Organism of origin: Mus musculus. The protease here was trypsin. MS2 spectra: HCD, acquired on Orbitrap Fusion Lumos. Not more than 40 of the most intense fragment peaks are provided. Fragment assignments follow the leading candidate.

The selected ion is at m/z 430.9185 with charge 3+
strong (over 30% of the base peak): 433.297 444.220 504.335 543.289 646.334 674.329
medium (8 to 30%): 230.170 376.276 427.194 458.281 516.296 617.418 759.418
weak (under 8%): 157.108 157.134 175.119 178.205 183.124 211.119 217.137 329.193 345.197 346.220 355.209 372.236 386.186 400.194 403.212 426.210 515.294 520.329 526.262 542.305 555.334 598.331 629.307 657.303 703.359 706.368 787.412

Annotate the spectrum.
- 211.12: b2-NH3
- 230.17: cleaved tag
- 329.19: b3
- 376.28: y1
- 426.21: b4-H2O
- 427.19: b4-NH3
- 433.30: y2
- 444.22: b4
- 504.34: y3
- 515.29: a5
- 526.26: b5-NH3
- 543.29: b5
- 617.42: y4
- 646.33: a6
- 657.30: b6-NH3
- 674.33: b6
- 759.42: a7
- 787.41: b7

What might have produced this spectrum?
{"RATDVMIAGK[+229.1629]": "very strong"}

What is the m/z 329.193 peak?
The m/z 329.193 peak is b3, meaning the first 3 residues (RAT), charge 1+.

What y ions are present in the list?
y1, y2, y3 and y4.